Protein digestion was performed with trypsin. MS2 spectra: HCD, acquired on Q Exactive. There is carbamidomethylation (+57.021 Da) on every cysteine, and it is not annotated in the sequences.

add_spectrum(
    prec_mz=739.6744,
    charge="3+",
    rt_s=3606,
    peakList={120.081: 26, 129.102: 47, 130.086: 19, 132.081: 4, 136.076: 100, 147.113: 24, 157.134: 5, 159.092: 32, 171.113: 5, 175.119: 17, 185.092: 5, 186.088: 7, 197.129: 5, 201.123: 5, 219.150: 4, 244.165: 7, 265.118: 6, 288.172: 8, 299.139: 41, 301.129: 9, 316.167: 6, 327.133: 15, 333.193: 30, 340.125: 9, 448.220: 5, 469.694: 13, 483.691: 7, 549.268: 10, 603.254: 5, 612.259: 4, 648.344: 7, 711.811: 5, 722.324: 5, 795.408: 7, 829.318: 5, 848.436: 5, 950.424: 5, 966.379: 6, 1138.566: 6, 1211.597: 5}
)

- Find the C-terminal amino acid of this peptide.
  Lysine, i.e. K.

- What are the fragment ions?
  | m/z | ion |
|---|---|
| 147.11 | y1+ |
| 333.19 | y2+ |
| 448.22 | y3+ |
| 549.27 | y4+ |
| 648.34 | y5+ |
| 795.41 | y6+ |
| 1138.57 | y10+ |
| 327.13 | b2+ |
| 829.32 | b6+ |
| 966.38 | b7+ |
| 483.69 | b7++ |
| 612.26 | b10++ |
| 711.81 | b12++ |
| 129.10 | y1-H2O+ |
| 130.09 | y1-NH3+ |
| 316.17 | y2-NH3+ |
| 603.25 | b10-H2O++ |
| 299.14 | a2+ |
| 171.11 | int. LG |
| 201.12 | int. VT |
| 301.13 | int. YH |
| 340.13 | int. HSD |
| 120.08 | imm F |
| 136.08 | imm Y |
| 159.09 | imm W |

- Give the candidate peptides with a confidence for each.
  YYYHSDHLGSAQFVTDWK [high]